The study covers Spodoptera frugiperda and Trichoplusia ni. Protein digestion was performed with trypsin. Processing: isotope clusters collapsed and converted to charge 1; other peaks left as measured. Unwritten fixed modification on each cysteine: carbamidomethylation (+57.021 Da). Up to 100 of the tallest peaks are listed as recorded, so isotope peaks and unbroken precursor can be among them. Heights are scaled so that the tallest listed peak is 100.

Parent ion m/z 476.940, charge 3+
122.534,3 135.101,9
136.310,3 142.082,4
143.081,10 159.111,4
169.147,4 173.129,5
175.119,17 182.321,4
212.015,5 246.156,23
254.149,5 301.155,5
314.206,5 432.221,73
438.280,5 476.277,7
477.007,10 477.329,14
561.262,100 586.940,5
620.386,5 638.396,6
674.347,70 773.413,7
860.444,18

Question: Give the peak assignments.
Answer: [(175.119, "y1 +R"), (246.156, "y2 +A"), (432.221, "y4 +GE"), (561.262, "y5 +E"), (674.347, "y6 +L"), (773.413, "y7 +V"), (860.444, "y8 +S"), (143.081, "b2 +AA"), (314.206, "int. LSL")]

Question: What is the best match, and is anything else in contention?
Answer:
* AALSLLSVLEGEAR: 0.99

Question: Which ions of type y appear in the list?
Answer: y1, y2, y4, y5, y6, y7 and y8.